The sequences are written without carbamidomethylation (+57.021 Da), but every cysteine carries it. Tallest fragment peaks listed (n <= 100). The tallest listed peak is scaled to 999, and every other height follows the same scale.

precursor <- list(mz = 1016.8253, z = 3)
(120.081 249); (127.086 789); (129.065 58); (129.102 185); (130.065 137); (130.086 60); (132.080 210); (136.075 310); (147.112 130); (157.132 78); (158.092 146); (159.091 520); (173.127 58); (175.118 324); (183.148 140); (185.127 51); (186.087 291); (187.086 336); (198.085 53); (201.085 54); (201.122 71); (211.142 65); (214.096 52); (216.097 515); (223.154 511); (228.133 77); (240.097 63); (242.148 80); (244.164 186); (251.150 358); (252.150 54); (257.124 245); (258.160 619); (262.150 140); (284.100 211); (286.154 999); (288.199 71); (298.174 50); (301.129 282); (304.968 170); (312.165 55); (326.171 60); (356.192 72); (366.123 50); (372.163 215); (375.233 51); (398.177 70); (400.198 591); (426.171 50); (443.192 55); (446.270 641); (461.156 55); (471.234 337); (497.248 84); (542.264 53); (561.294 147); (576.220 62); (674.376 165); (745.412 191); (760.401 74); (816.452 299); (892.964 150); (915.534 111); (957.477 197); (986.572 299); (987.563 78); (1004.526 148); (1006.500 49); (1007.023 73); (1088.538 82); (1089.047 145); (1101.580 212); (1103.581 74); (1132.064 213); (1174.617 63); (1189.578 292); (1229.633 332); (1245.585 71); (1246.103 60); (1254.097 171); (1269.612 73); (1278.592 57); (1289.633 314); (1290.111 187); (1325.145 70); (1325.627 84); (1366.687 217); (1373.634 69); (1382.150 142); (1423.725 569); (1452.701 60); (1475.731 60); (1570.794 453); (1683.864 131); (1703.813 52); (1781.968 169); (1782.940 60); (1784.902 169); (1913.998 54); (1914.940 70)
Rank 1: VWNAAEN[Deamidated]SYVETLFGHQDAVAALDALSR (very strong)
Modified residues: deamidation on N7 | Theoretical neutral mass: 3047.4625 Da | Precursor error: -2.8 ppm | Intensity explained: 64% | Cleavages seen: 26 of 27 | Precursor neutral mass: 3047.454 Da | Order not fixed by the main ion series: V1-W2
What each peak is: y1 at 175.118, y2 at 262.150, y3 at 375.233, y4 at 446.270, y5 at 561.294, y6 at 674.376, y7 at 745.412, y8 at 816.452, y9 at 915.534, y10 at 986.572, y11 at 1101.580, y12 at 1229.633, y13 at 1366.687, y14 at 1423.725, y15 at 1570.794, y16 at 1683.864, y17 at 1784.902, y17++ at 892.964, y18 at 1913.998, y18++ at 957.477, y19++ at 1007.023, y20++ at 1088.538, y21++ at 1132.064, y22++ at 1189.578, y23++ at 1254.097, y24++ at 1289.633, y25++ at 1325.145, y26++ at 1382.150, b2 at 286.154, b3 at 400.198, b4 at 471.234, b5 at 542.264, y1-NH3 at 158.092, y23-NH3++ at 1245.585, y26-NH3++ at 1373.634, a2 at 258.160, internal AL-CO at 157.132, internal LS-CO at 173.127, internal AL at 185.127, internal NA at 186.087, internal AE at 201.085, internal LS at 201.122, internal AVA at 242.148, internal NAA at 257.124, internal WN at 301.129, internal WNA at 372.163, Imm-F at 120.081, Imm-Y at 136.075, Imm-W at 159.091, y20++ iso1 at 1089.047

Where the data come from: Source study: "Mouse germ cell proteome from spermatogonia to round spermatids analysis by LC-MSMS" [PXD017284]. The biological material was derived from Mus musculus. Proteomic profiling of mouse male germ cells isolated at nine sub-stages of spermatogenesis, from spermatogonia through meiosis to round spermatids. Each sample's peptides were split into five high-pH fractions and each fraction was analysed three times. Sample details: material: male germ cells; fraction: fraction 3. Cleaved with trypsin. Run on Q Exactive HF, fragmented with HCD.